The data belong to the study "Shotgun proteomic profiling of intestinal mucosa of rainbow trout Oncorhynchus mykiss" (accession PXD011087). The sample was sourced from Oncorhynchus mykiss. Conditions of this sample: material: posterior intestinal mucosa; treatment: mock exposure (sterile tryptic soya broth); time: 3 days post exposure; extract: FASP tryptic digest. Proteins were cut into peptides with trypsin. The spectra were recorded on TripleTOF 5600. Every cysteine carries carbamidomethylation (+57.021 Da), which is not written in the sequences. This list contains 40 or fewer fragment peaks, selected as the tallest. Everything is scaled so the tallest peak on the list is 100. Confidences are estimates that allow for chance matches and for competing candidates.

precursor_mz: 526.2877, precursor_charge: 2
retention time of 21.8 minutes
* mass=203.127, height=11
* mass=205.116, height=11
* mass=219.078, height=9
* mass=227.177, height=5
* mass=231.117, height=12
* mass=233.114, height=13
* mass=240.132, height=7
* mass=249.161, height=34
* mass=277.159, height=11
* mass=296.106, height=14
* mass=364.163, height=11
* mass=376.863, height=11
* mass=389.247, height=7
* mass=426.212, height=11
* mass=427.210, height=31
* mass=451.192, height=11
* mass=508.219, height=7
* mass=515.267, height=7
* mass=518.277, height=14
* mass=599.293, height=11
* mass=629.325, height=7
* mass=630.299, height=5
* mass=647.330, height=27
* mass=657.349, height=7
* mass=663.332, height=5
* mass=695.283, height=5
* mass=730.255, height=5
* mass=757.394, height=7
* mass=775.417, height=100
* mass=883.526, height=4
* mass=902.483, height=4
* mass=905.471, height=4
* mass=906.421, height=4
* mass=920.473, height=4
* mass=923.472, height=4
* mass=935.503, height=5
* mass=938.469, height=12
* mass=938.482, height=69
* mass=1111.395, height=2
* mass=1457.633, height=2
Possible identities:
1) IYKEEIEK (confidence 99%)
Formula: C48H78N10O16; Calculated mass: 1050.5597 Da; Cleavages seen: 6 of 7; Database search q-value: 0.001
Peaks accounted for:
- a2, 249.161
- b2, 277.159
- y3, 389.247
- y4, 518.277
- y5-H2O, 629.325
- y5-NH3, 630.299
- y5, 647.330
- b5, 663.332
- y6, 775.417
- b7, 905.471
- y7-H2O, 920.473
- y7, 938.482